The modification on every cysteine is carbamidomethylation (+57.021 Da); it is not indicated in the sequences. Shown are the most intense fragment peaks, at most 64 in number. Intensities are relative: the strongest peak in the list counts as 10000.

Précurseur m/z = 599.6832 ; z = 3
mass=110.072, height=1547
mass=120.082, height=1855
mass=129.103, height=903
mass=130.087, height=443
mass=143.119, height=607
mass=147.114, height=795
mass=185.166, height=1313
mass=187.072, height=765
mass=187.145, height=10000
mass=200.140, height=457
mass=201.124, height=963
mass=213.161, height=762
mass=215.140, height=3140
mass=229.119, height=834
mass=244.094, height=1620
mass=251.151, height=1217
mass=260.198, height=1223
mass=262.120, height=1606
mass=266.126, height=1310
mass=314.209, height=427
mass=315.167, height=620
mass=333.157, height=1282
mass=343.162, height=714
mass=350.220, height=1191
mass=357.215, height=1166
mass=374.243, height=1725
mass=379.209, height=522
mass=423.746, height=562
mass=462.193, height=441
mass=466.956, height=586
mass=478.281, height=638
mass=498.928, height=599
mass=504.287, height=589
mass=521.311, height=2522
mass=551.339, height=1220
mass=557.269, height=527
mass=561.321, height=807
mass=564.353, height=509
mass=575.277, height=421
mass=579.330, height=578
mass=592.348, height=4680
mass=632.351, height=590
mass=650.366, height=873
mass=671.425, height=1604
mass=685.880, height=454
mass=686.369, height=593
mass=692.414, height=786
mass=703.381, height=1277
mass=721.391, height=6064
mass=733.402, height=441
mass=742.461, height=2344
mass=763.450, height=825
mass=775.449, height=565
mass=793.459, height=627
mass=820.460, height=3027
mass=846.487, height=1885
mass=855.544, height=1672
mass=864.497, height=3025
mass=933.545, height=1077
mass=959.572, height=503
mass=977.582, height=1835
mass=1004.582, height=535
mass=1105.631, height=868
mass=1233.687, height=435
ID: TLVLHQTALVEAFNLK, almost certain, 99%
PTMs: none
Formula: C83H137N21O23
Error: +4.5 ppm
Explained intensity: 78%
Precursor neutral mass: 1796.028 Da
Marked peaks:
mass=110.072, height=1547, ion=imm. H
mass=120.082, height=1855, ion=imm. F
mass=129.103, height=903, ion=y1-H2O
mass=130.087, height=443, ion=y1-NH3
mass=143.119, height=607, ion=n/a
mass=147.114, height=795, ion=y1
mass=185.166, height=1313, ion=LV-CO internal
mass=187.072, height=765, ion=n/a
mass=187.145, height=10000, ion=a2
mass=200.140, height=457, ion=n/a
mass=201.124, height=963, ion=VE-CO internal
mass=213.161, height=762, ion=LV internal
mass=215.140, height=3140, ion=b2
mass=229.119, height=834, ion=VE internal
mass=244.094, height=1620, ion=n/a
mass=251.151, height=1217, ion=LH internal
mass=260.198, height=1223, ion=y2
mass=262.120, height=1606, ion=FN internal
mass=266.126, height=1310, ion=HQ internal
mass=314.209, height=427, ion=b3
mass=315.167, height=620, ion=n/a
mass=333.157, height=1282, ion=AFN internal
mass=343.162, height=714, ion=n/a
mass=350.220, height=1191, ion=VLH internal
mass=357.215, height=1166, ion=y3-NH3
mass=374.243, height=1725, ion=y3
mass=379.209, height=522, ion=LHQ internal
mass=423.746, height=562, ion=b8-H2O 2+
mass=462.193, height=441, ion=n/a
mass=466.956, height=586, ion=n/a
mass=478.281, height=638, ion=VLHQ internal
mass=498.928, height=599, ion=n/a
mass=504.287, height=589, ion=y4-NH3
mass=521.311, height=2522, ion=y4
mass=551.339, height=1220, ion=n/a
mass=557.269, height=527, ion=n/a
mass=561.321, height=807, ion=n/a
mass=564.353, height=509, ion=b5
mass=575.277, height=421, ion=n/a
mass=579.330, height=578, ion=n/a
mass=592.348, height=4680, ion=y5
mass=632.351, height=590, ion=n/a
mass=650.366, height=873, ion=n/a
mass=671.425, height=1604, ion=n/a
mass=685.880, height=454, ion=y12 2+
mass=686.369, height=593, ion=n/a
mass=692.414, height=786, ion=b6
mass=703.381, height=1277, ion=y6-H2O
mass=721.391, height=6064, ion=y6
mass=733.402, height=441, ion=n/a
mass=742.461, height=2344, ion=n/a
mass=763.450, height=825, ion=n/a
mass=775.449, height=565, ion=b7-H2O
mass=793.459, height=627, ion=b7
mass=820.460, height=3027, ion=y7
mass=846.487, height=1885, ion=b8-H2O
mass=855.544, height=1672, ion=n/a
mass=864.497, height=3025, ion=b8
mass=933.545, height=1077, ion=y8
mass=959.572, height=503, ion=b9-H2O
mass=977.582, height=1835, ion=b9
mass=1004.582, height=535, ion=y9
mass=1105.631, height=868, ion=y10
mass=1233.687, height=435, ion=y11

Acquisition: The biological material was derived from Homo sapiens. MS/MS fragmentation: HCD.